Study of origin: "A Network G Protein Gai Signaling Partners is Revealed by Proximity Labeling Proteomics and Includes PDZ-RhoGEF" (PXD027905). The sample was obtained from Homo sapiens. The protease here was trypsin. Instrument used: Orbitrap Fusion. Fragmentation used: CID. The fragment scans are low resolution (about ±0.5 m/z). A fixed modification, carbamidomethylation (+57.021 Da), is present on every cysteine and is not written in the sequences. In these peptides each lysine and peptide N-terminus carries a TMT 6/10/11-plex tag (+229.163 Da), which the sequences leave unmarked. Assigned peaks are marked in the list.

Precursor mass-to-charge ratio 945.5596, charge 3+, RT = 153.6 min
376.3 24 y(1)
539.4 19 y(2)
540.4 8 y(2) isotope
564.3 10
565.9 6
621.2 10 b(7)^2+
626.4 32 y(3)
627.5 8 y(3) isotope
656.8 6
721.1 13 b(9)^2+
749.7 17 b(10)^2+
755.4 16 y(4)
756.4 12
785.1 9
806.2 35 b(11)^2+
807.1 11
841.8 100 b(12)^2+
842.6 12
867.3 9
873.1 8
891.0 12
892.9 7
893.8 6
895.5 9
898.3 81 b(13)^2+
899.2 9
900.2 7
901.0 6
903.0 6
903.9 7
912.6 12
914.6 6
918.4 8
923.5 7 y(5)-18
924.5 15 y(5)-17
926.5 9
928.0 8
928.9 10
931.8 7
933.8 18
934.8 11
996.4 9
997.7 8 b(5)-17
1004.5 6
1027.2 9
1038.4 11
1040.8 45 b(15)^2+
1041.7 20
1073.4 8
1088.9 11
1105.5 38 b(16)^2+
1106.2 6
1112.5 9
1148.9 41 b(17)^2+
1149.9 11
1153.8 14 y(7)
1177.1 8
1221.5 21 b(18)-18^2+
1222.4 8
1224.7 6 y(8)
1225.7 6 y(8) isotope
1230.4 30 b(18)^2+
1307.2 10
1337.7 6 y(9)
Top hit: KEVQALIAEGIALVWESYK
Posterior probability: 0.99
Mods: only the fixed ones | Elemental formula: C124[13C]12H219N26[15N]3O35 | Error: +0.3 ppm | Matched intensity: 62% | Backbone bonds with an ion: 10 of 18 | Protein match: Cytoplasmic dynein 1 heavy chain 1 (DYNC1H1, Q14204) | Location: 810-828 | Measured neutral mass: 2833.657 Da